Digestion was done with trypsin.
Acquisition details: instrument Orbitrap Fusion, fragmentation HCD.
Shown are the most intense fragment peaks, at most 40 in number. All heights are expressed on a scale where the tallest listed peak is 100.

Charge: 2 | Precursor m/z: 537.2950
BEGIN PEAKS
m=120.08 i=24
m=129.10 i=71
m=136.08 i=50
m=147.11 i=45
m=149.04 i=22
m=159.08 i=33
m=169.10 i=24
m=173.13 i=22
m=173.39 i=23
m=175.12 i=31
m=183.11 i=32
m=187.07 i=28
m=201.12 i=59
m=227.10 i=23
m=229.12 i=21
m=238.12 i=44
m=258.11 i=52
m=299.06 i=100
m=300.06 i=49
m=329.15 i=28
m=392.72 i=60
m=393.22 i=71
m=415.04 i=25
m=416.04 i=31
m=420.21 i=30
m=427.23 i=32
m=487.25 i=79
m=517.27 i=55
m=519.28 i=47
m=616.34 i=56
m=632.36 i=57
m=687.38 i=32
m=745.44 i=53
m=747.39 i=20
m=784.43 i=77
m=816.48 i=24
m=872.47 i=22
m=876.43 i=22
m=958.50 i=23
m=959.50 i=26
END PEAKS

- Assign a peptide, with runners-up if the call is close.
  ADAALIVGTDK
Conf.: 0.99

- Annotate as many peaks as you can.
  129.10 y1-H2O, 147.11 y1, 159.08 a2, 187.07 b2, 258.11 b3, 329.15 b4, 420.21 y4, 519.28 y5, 632.36 y6, 745.44 y7, 816.48 y8

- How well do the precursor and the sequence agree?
  The calculated m/z is 537.2955, so the error is -0.9 ppm.

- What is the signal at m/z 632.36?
  The peak at m/z 632.36 comes from y6, that is, the last 6 residues (IVGTDK), charge 1+.

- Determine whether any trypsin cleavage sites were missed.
  Zero.